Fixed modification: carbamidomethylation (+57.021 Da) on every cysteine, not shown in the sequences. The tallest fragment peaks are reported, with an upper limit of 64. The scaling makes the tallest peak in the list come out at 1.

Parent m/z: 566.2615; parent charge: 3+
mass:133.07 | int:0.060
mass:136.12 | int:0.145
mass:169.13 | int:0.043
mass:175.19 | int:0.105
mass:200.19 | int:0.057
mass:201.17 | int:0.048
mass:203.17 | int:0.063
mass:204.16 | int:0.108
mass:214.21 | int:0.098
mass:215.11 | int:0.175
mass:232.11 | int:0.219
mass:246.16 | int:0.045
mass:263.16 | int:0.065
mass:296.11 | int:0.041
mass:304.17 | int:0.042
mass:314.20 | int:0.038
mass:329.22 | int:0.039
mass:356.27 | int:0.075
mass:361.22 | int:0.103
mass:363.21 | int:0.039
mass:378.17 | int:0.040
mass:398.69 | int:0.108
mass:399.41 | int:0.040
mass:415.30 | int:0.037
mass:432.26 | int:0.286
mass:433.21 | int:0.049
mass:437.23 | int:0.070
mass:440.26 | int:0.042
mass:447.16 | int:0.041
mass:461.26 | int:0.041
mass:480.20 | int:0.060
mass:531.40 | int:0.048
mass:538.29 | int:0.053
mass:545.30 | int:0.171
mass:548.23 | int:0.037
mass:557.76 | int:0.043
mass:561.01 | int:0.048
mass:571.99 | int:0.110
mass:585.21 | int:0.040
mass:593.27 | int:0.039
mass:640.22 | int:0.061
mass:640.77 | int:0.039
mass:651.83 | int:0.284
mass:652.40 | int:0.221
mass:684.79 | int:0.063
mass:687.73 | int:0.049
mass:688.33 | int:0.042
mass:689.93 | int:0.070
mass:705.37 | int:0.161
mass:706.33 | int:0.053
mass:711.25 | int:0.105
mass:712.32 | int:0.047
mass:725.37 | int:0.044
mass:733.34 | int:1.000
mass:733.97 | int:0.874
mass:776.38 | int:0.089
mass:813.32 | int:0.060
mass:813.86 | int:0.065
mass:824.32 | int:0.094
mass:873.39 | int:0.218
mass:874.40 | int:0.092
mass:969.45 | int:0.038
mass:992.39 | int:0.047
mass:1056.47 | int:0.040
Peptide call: ACYCRIPACIAGER
Conf.: secure
Not ruled out: none close
Modified residues: only the fixed ones | Molecular formula: C69H113N23O21S3 | Theoretical neutral mass: 1695.7644 Da | Mass error: -1.0 ppm | Share of listed intensity explained: 58% | Cleavages seen: 13 of 13 | Protein match: Neutrophil defensin 1 (DEFA1, P59665) | Protein positions: 65-78 | Protein's organism: Homo sapiens | Peptide ends: one end was not made by the enzyme
Labelled peaks: {"immonium Y": 136.12, "y1": 175.19, "a2": 204.16, "b2-17": 215.11, "b2": 232.11, "y2": 304.17, "b5^2+": 356.27, "y3": 361.22, "y4": 432.26, "y4 isotope": 433.21, "y8^2+": 437.23, "b7^2+": 461.26, "y5": 545.30, "y10^2+": 571.99, "y11^2+": 651.83, "y6": 705.37, "y6 isotope": 706.33, "b5": 711.25, "b5 isotope": 712.32, "y12^2+": 733.34, "y7": 776.38, "y13^2+": 813.32, "b6": 824.32, "y8": 873.39, "y8 isotope": 874.40, "y9-17": 969.45, "b8": 992.39}

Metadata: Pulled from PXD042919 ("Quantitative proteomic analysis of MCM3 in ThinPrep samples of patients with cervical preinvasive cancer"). Sample organism: Homo sapiens. Pilot clinical proteomics study testing whether proteins measured in residual ThinPrep cervical cytology samples (notably MCM3 and EVPL) can discriminate women with no lesion (NILM), ASC-US and low-grade lesion or worse (≥LSIL). These runs are the label-free DDA shotgun analyses of individual patient ThinPrep samples, measured in monthly batches on two Orbitrap instruments; targeted PRM was used for quantification. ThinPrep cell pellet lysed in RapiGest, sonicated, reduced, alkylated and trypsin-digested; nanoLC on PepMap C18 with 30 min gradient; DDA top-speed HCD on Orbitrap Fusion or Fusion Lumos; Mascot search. Recorded for this sample: material: cervical cytology cells (ThinPrep liquid-based sample); method: Orbitrap Fusion Lumos, DDA. Proteins were cut into peptides with trypsin. Fragment masses are of low resolution, good to about 0.5 m/z.